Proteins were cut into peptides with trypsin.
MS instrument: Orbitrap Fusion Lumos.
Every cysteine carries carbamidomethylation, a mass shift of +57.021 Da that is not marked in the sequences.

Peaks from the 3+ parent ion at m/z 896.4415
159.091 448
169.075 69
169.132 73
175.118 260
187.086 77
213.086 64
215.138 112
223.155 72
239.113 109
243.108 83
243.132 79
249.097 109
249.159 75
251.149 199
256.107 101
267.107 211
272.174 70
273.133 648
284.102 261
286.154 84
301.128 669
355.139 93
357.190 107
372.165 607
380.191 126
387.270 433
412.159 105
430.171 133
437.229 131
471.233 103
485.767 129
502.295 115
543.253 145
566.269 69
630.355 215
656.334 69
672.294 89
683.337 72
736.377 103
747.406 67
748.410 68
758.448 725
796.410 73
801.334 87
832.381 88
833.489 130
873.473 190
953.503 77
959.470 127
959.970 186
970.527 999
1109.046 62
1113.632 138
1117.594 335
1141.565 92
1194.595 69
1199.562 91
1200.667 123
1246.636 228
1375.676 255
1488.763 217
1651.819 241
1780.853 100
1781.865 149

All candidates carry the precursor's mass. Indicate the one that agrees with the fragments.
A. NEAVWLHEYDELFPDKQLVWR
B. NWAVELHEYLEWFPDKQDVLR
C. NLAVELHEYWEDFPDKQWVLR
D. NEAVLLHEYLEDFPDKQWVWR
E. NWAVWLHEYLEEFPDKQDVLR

Pick E, NWAVWLHEYLEEFPDKQDVLR. Matched b and y ion counts: 1 for A, 13 for B, 3 for C, 3 for D and 20 for E.

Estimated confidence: high
Annotated peaks: {"159.091": "Imm-W", "175.118": "y1", "213.086": "internal-PD", "215.138": "internal-LE-CO", "223.155": "internal-LH-CO", "239.113": "internal-HE-CO", "243.132": "internal-LE", "249.097": "internal-HE-H2O", "251.149": "internal-LH", "267.107": "internal-HE", "273.133": "a2", "284.102": "b2-NH3", "286.154": "internal-VW", "301.128": "b2", "355.139": "b3-NH3", "357.190": "internal-WAV", "372.165": "b3", "380.191": "internal-LHE", "387.270": "y3", "412.159": "internal-HEY-H2O", "430.171": "internal-HEY", "437.229": "internal-WLH", "471.233": "b4", "485.767": "y8^2", "502.295": "y4", "543.253": "internal-LHEY", "566.269": "internal-WLHE", "630.355": "y5", "683.337": "internal-PDKQDV", "736.377": "y12-NH3^2", "758.448": "y6", "873.473": "y7", "953.503": "y8-NH3", "959.470": "y15^2", "959.970": "y15^2 iso1", "970.527": "y8", "1109.046": "y17^2", "1117.594": "y9", "1199.562": "b9", "1246.636": "y10", "1375.676": "y11", "1488.763": "y12", "1651.819": "y13", "1780.853": "y14", "1781.865": "y14 iso1"}